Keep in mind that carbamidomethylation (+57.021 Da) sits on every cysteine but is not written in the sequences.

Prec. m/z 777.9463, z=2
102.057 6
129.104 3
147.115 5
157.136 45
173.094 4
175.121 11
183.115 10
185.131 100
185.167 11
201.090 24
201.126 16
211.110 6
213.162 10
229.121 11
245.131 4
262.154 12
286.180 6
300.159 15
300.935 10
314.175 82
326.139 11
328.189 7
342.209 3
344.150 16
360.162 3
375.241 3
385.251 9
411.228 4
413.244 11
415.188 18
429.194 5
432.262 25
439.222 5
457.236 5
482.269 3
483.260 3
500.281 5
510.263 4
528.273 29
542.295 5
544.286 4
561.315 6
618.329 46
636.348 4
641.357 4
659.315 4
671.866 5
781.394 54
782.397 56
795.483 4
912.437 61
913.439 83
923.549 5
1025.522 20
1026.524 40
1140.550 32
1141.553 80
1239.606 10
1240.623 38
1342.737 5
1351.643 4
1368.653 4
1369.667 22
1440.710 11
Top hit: VLASNFGAHAVDLLK 90%
Modified residues: none
Monoisotopic mass: 1553.8566 Da
Precursor mass error: +13.8 ppm
Share of listed intensity explained: 4%
Bond coverage: 5 of 14
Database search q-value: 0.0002
Organism: Carnobacterium maltaromaticum
Observed mass: 1553.878 Da
Residues the ladder does not order: V1-L2, S4-F6, G7-A8, H9-L14
Fragment annotation: 129.104 y1-H2O, 147.115 y1, 185.167 a2, 213.162 b2, 636.348 y12++, 671.866 y13++, 795.483 y7, 923.549 y9, 1342.737 y13
Probably mixed in: IAEVDIMYGEGISR (2+, m/z 776.90): 175.121 y1, 185.131 b2, 262.154 y2, 314.175 b3, 375.241 y3, 413.244 b4, 432.262 y4, 528.273 b5, 618.329 y6, 641.357 b6, 781.394 y7, 912.437 y8, 1025.522 y9, 1140.550 y10

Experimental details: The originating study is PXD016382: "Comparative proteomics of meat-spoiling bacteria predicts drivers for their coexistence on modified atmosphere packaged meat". Conditions of this sample: material: bacterial cells; medium: meat simulation medium; time: exponential growth phase. The peptides result from digestion with trypsin. MS instrument: Q Exactive HF-X | fragmentation: HCD.